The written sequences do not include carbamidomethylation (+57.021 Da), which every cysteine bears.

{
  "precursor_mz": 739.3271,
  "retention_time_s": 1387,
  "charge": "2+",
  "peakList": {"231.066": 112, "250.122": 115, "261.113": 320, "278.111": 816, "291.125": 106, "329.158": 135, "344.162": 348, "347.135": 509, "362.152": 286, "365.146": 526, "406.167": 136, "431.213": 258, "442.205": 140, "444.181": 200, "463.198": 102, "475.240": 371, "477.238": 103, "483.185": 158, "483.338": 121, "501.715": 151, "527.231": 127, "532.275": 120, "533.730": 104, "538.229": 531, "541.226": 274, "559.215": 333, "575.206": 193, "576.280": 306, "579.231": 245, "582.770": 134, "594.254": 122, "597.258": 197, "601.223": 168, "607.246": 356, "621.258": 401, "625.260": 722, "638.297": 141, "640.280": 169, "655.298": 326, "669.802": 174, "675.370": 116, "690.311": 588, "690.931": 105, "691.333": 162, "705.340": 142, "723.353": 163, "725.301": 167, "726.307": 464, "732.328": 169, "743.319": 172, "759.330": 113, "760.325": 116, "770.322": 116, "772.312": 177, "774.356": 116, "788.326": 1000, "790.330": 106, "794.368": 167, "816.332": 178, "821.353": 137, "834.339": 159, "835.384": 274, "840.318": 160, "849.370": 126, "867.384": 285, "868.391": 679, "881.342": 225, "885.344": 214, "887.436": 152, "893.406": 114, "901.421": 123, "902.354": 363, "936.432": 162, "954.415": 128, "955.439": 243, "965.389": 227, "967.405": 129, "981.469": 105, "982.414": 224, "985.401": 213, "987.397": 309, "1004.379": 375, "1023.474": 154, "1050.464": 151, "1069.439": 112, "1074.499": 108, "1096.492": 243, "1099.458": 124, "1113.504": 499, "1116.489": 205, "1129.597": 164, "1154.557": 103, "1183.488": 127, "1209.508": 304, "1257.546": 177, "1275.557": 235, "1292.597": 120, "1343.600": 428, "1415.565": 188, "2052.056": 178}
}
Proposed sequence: NYSPYYNTIDDL, probability 99%
Elemental formula: C67H92N14O24 | Calculated monoisotopic mass: 1476.6409 Da | Error: -0.8 ppm | Matched intensity: 36% | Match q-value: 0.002 | Organism: Homo sapiens | Peptide ends: one end was not made by the enzyme | Order taken from the database: N1-Y2, P4-Y5, D10-L12
Identified fragments:
- 362.152: y3
- 475.240: y4
- 576.280: y5
- 1113.504: y9
- 278.111: b2
- 365.146: b3
- 625.260: b5
- 788.326: b6
- 902.354: b7
- 1116.489: b9
- 835.384: y7-18
- 1096.492: y9-17
- 1183.488: y10-17
- 347.135: b3-18
- 444.181: b4-18
- 607.246: b5-18
- 770.322: b6-18
- 885.344: b7-17
- 985.401: b8-18
- 1099.458: b9-17
- 250.122: a2
- 597.258: a5
- 760.325: a6
- 538.229: internal-PYYN

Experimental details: Proteins were cut into peptides with trypsin. Acquisition was done on timsTOF Pro.